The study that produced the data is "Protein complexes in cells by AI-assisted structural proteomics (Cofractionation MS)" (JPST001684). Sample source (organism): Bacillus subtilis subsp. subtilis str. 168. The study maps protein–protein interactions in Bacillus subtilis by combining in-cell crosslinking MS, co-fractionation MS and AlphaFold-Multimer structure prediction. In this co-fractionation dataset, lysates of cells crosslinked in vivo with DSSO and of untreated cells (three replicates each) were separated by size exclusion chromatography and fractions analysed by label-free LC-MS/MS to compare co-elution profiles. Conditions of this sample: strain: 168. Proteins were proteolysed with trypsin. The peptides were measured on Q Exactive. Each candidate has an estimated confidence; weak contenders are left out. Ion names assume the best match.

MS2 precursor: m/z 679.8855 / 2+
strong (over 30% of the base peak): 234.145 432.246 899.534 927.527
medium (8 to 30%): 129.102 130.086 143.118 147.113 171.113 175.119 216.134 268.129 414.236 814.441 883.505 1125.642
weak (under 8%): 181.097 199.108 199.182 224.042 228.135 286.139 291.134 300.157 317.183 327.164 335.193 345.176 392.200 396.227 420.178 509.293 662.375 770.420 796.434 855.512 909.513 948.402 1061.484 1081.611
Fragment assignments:
y1 +K	147.113
y2 +S	234.145
y3 +T	335.193
y4 +P	432.246
y9²⁺	509.293
b7	814.441
b8 +I	927.527
y1-H2O	129.102
y1-NH3	130.086
y2-H2O	216.134
y3-H2O	317.183
y4-H2O	414.236
b7-H2O	796.434
b8-H2O	909.513
a2	199.182
a8	899.534
int(PT-CO)	171.113
int(PT-H2O)	181.097
int(PT)	199.108
int(PTS-H2O)	268.129
int(PTS)	286.139
Peptide call: LIDRNTTIPTSK
ID confidence: 0.99
Modifications: none
Chemical formula: C58H103N17O20
Calculated mass: 1357.7565 Da
Matched intensity: 80%
Backbone bonds with an ion: 6 of 11
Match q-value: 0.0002
From protein: Chaperone protein DnaK (dnaK, P17820)
Species: Bacillus subtilis
Precursor neutral mass: 1357.756 Da
Residues the ladder does not order: L1-D3, R4-T7